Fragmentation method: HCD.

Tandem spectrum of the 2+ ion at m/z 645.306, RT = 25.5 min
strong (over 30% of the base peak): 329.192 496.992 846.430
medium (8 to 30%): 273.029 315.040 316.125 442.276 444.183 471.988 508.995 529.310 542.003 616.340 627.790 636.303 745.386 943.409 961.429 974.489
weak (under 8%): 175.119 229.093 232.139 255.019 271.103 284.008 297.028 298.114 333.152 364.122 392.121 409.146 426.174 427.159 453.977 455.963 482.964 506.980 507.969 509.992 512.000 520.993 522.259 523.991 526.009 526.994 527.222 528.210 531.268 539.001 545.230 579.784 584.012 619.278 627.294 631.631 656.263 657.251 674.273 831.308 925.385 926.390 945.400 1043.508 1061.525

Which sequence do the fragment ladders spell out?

The precursor ion (m/z 645.306, charge 2+) has a neutral mass of 1288.597 Da.

y ladder (C-terminus first), start = water + proton (19.018):
y1 175.119: +156.101 = R
y2 232.139: +57.020 = G
y3 329.192: +97.053 = P
y4 442.276: +113.084 = L/I
y5 529.310: +87.034 = S
y6 616.340: +87.030 = S
y7 745.386: +129.046 = E
y8 846.430: +101.044 = T
y9 974.489: +128.059 = Q
y10 1061.525: +87.036 = S
From the last y ion to the intact peptide (MH+): 228.08 = maybe M + P, or N + N; order not shown

b ladder as read from the N-terminus, with a proton (1.007) as the base:
b(n) 229.093: +228.086 = maybe M + P, or N + N; order not shown
b(n) 316.125: +87.032 = S
b(n) 444.183: +128.058 = Q
b(n) 545.230: +101.047 = T
b(n) 674.273: +129.043 = E
b(n) 961.429: +287.156 = maybe M + R; order not shown
Taking water and the last b ion from MH+ leaves 310.17 = an unread stretch

Partial sequence: {228.086}SQTESSLPGR. Read L as L or I.

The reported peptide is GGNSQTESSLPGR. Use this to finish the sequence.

228.086: GGN, 228.086 by calculation
Whole peptide: calculated 1288.601 Da, measured 1288.597.

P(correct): 0.99
Peak assignments: 175.12 y(1); 232.14 y(2); 329.19 y(3); 442.28 y(4); 529.31 y(5); 616.34 y(6); 745.39 y(7); 846.43 y(8); 974.49 y(9); 1061.53 y(10); 531.27 y(10)(2+); 229.09 b(3); 316.13 b(4); 444.18 b(5); 545.23 b(6); 674.27 b(7); 961.43 b(10); 1043.51 y(10)-18; 522.26 y(10)-18(2+); 298.11 b(4)-18; 426.17 b(5)-18; 427.16 b(5)-17; 527.22 b(6)-18; 656.26 b(7)-18; 657.25 b(7)-17; 831.31 b(9)-17; 943.41 b(10)-18; 636.30 parent-18(2+)